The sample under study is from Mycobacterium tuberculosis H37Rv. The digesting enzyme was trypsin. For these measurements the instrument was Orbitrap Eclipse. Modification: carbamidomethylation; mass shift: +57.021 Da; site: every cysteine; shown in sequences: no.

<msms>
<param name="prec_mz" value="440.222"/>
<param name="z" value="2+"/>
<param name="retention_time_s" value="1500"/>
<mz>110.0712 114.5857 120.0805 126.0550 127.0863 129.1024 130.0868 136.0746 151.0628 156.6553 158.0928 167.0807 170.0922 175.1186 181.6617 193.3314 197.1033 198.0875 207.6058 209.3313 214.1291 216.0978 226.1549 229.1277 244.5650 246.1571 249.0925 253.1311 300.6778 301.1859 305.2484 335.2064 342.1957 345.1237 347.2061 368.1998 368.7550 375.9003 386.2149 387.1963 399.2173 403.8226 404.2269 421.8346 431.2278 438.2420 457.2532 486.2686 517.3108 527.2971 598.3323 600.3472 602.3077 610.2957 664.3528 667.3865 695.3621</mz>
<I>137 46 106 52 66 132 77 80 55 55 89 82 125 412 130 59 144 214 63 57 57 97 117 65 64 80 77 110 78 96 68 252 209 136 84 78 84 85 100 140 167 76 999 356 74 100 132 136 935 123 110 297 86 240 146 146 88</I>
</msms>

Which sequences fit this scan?
GGTM[+15.9949]LGTAR (0.99)

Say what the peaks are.
y1-NH3+ = 158.0928; y1+ = 175.1186; b3-H2O+ = 198.0875; b3+ = 216.0978; y2-NH3+ = 229.1277; y2+ = 246.1571; TM[+15.9949] internal = 249.0925; b4-H2O+ = 345.1237; y3+ = 347.2061; y4-H2O+ = 386.2149; y4-NH3+ = 387.1963; y4+ = 404.2269; y5+ = 517.3108; y6-CH4SO+ = 600.3472; y6+ = 664.3528

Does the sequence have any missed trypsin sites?
None were missed.

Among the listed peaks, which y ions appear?
y1, y2, y3, y4, y5 and y6.

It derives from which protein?
ATP-dependent 6-phosphofructokinase (pfkA, P9WID7), residues 65 to 73.

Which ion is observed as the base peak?
m/z 404.2269 is labelled y4+, which refers to the last 4 residues (GTAR), charge 1+.